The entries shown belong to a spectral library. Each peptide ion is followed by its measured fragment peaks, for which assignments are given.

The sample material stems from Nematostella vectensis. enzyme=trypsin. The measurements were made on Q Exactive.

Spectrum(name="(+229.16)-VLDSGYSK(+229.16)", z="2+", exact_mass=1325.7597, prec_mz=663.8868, msms=[(140.047, 22), (158.135, 4), (164.046, 5), (168.065, 6), (175.118, 4), (176.159, 18), (188.159, 9), (230.169, 100, "whole tag"), (248.180, 6), (266.078, 4), (301.242, 31, "a(1)"), (329.237, 42, "b(1)"), (369.209, 5), (376.274, 15, "y(1)"), (390.199, 13), (442.321, 14, "b(2)"), (461.273, 10), (463.306, 16, "y(2)"), (489.267, 26), (557.348, 48, "b(3)"), (586.319, 4), (626.323, 4), (626.370, 6, "y(3)"), (644.379, 6, "b(4)"), (683.389, 12, "y(4)"), (701.400, 8, "b(5)"), (770.421, 45, "y(5)"), (836.470, 6, "a(6)"), (864.463, 8, "b(6)"), (885.447, 18, "y(6)"), (921.476, 5), (951.496, 5, "b(7)"), (969.506, 6), (998.532, 27, "y(7)"), (1018.526, 5), (1097.602, 9), (1151.620, 9), (1168.638, 28), (1169.636, 66), (1308.752, 8)])
Posterior probability: 0.99

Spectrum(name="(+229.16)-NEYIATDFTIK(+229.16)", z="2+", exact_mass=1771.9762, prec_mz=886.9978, msms=[(110.071, 14), (120.081, 11, "imm F"), (133.043, 11), (136.076, 25, "imm Y"), (140.047, 18), (147.112, 10), (175.118, 8), (176.159, 18), (188.159, 13), (230.170, 100, "whole tag"), (248.180, 11), (260.196, 11), (290.079, 14), (344.212, 27, "b(1)"), (376.275, 56, "y(1)"), (445.259, 11, "a(2)"), (457.296, 10), (471.283, 10), (473.255, 25, "b(2)"), (473.327, 39), (489.358, 11, "y(2)"), (528.333, 14), (549.266, 13), (590.406, 10, "y(3)"), (599.369, 15), (636.317, 29, "b(3)"), (727.427, 35), (737.473, 17, "y(4)"), (749.400, 16, "b(4)"), (795.419, 8), (820.438, 10, "b(5)"), (840.510, 23), (855.471, 11), (941.556, 12), (1024.587, 10, "y(7)"), (1036.512, 11, "b(7)"), (1126.638, 41), (1615.847, 9), (1616.858, 24), (1755.972, 11)])
Posterior probability: 0.99

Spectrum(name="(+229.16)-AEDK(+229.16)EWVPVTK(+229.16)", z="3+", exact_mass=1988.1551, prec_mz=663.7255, msms=[(110.071, 12), (155.092, 7), (158.135, 5), (169.133, 9, "int VP-CO"), (176.159, 8), (188.159, 4), (197.128, 5, "int VP"), (230.169, 35, "whole tag"), (301.206, 5, "b(1)"), (320.193, 5), (325.160, 6), (376.274, 14, "y(1)"), (430.248, 4, "b(2)"), (477.322, 26, "y(2)"), (515.790, 5), (545.274, 22, "b(3)"), (576.390, 9, "y(3)"), (594.832, 4), (608.830, 8), (672.439, 4), (673.441, 100, "y(4)"), (719.389, 6), (772.510, 8, "y(5)"), (889.458, 4), (902.532, 5, "b(4)"), (916.018, 15), (1003.578, 9, "a(5)"), (1031.570, 43, "b(5)"), (1060.525, 5), (1159.591, 8), (1189.657, 40, "a(6)"), (1217.651, 71, "b(6)"), (1288.725, 29, "a(7)"), (1316.720, 57, "b(7)"), (1444.886, 14, "y(8)"), (1512.838, 5, "b(9)"), (1674.900, 4), (1759.991, 4), (1814.007, 6), (1832.027, 44)])
Posterior probability: 0.99

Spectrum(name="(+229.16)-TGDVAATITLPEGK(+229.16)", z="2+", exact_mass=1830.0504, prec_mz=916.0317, msms=[(140.047, 9), (176.159, 13), (188.159, 6), (230.169, 51, "whole tag"), (303.222, 6, "a(1)"), (331.217, 11, "b(1)"), (376.274, 14, "y(1)"), (388.238, 3, "b(2)"), (433.296, 36, "y(2)"), (502.262, 7), (503.264, 75, "b(3)"), (574.338, 3, "a(4)"), (602.333, 21, "b(4)"), (645.375, 5, "a(5)"), (659.390, 100, "y(4)"), (673.369, 29, "b(5)"), (716.410, 5, "a(6)"), (744.406, 27, "b(6)"), (772.474, 18, "y(5)"), (801.423, 4), (817.459, 4, "a(7)"), (827.443, 9, "b(7)-H2O"), (845.454, 25, "b(7)"), (873.521, 24, "y(6)"), (907.025, 14, "p-H2O^2"), (940.527, 11, "b(8)-H2O"), (958.537, 15, "b(8)"), (986.604, 10, "y(7)"), (1015.556, 6), (1041.574, 17, "b(9)-H2O"), (1059.584, 24, "b(9)"), (1087.652, 12, "y(8)"), (1154.658, 16, "b(10)-H2O"), (1158.690, 10, "y(9)"), (1172.668, 13, "b(10)"), (1229.725, 8, "y(10)"), (1328.793, 9, "y(11)"), (1672.926, 6), (1673.923, 16), (1787.025, 8)])
Posterior probability: 0.99

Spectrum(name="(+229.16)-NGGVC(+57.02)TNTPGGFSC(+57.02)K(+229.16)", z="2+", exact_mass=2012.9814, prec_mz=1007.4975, msms=[(138.054, 12), (140.047, 24), (158.135, 6), (168.065, 6), (176.159, 19), (186.075, 6), (188.159, 10), (204.086, 9), (230.169, 95, "whole tag"), (316.217, 8, "a(1)"), (344.212, 28, "b(1)"), (376.274, 25, "y(1)"), (401.233, 10, "b(2)"), (458.254, 25, "b(3)"), (529.328, 19, "a(4)"), (536.305, 17, "y(2)"), (557.323, 26, "b(4)"), (623.336, 25, "y(3)"), (689.358, 6, "a(5)"), (717.351, 17, "b(5)"), (770.402, 9, "y(4)"), (818.400, 11, "b(6)"), (824.371, 10), (827.424, 10, "y(5)"), (884.446, 11, "y(6)"), (932.442, 34, "b(7)"), (981.498, 100, "y(7)"), (998.489, 14, "p-H2O^2"), (1005.494, 15, "a(8)"), (1033.489, 32, "b(8)"), (1082.547, 16, "y(8)"), (1196.588, 11, "y(9)"), (1297.634, 10, "y(10)"), (1457.666, 12, "y(11)"), (1670.781, 6, "y(14)"), (1838.834, 6), (1856.852, 37), (1969.954, 12), (1977.935, 11), (1996.954, 36)])
Posterior probability: 0.99